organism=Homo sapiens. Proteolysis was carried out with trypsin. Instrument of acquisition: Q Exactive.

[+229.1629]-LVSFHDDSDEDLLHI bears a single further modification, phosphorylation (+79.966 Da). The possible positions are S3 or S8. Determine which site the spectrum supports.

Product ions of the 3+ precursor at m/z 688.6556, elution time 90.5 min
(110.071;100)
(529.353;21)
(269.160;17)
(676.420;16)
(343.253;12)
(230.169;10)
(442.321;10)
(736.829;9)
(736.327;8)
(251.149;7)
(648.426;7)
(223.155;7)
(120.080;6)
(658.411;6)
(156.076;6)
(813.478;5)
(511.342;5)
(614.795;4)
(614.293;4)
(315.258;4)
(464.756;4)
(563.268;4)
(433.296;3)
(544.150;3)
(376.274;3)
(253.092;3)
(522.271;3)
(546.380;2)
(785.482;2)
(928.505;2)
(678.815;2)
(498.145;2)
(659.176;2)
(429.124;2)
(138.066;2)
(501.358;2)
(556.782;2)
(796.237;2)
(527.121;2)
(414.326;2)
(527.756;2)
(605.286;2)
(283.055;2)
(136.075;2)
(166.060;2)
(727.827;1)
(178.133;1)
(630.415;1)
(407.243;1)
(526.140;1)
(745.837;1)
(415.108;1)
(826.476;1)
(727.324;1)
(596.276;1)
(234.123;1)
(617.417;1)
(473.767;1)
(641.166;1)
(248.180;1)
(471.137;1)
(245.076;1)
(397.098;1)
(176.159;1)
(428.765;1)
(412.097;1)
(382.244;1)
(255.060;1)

The site is S8, that is, [+229.1629]-LVSFHDDS[+79.9663]DEDLLHI. Placement on S8 fits b3 at 529.353, b4 at 676.420 and b5 at 813.478; placement on S3 does not.

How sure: almost certain
Ions assigned: 110.071 imm H, 120.080 imm F, 230.169 intact tag, 245.076 int(DE), 251.149 y2-H2O, 253.092 int(HD), 269.160 y2, 315.258 a1, 343.253 b1, 382.244 y3, 407.243 b5++, 414.326 a2, 442.321 b2, 464.756 b6++, 501.358 a3, 511.342 b3-H2O, 522.271 b7++, 529.353 b3, 556.782 b8-H3PO4++, 614.293 b9-H3PO4++, 614.795 b9-H3PO4++ isotope, 648.426 a4, 658.411 b4-H2O, 676.420 b4, 678.815 b10-H3PO4++, 736.327 b11-H3PO4++, 736.829 b11-H3PO4++ isotope, 785.482 a5, 813.478 b5, 928.505 b6